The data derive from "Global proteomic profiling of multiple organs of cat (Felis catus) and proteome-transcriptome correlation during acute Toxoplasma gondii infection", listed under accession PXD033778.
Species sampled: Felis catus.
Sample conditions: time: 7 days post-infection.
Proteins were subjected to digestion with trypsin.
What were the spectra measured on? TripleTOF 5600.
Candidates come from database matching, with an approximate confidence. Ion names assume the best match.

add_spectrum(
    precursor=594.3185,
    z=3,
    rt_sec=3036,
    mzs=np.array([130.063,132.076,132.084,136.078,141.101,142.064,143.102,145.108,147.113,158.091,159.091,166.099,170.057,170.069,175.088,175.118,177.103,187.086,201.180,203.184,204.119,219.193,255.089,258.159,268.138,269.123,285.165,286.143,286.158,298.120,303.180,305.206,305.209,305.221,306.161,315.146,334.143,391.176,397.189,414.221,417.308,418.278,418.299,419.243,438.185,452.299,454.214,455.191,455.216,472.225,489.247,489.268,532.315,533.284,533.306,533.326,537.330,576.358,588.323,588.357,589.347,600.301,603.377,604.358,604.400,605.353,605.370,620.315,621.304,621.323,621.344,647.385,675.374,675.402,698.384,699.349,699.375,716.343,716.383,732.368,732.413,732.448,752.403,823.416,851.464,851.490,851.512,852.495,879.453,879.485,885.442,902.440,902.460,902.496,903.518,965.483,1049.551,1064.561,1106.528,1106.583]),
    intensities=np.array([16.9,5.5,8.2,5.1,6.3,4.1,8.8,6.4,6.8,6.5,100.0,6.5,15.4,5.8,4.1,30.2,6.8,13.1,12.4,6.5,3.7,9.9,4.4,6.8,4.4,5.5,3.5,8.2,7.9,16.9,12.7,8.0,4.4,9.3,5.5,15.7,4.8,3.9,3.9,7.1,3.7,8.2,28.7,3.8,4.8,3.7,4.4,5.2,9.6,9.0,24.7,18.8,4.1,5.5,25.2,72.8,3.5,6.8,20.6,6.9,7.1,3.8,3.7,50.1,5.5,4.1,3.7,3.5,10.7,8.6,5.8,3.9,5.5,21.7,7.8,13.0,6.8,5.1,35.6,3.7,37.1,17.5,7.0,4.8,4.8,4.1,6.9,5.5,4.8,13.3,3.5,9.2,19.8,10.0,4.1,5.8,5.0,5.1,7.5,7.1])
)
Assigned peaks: y(1) (175.118), y(2) (303.180), y(3) (489.247), y(4) (588.323), y(5) (716.383), y(6) (902.460), y(7) (1049.551), b(1) (418.299), b(2) (533.326), b(3) (604.358), b(4) (675.402), b(5) (732.413), b(6) (879.485), y(1)-NH3 (158.091), y(2)-H2O (285.165), y(3)-NH3 (472.225), y(4)-NH3 2+ (286.158), y(5)-NH3 (699.349), y(6)-NH3 (885.442), a(3) (576.358), a(6) (851.490), int(WQ) (315.146), int(GFW) (391.176), W immonium (159.091), cleaved tag (305.209)
Best match: (+304.21)-LDAAGFWQVWQR
How sure: firm, 99%
Other candidates: nothing close
Modified residues: an iTRAQ 8-plex tag on the N-terminus; Molecular formula: C77[13C]7H121N22[15N]O20; Calculated monoisotopic mass: 1779.9363 Da; Bonds covered: 11 of 11; Protein: Secretagogin (SCGN, A0ABI7YHL4); Location: 12-23; Species: Felis catus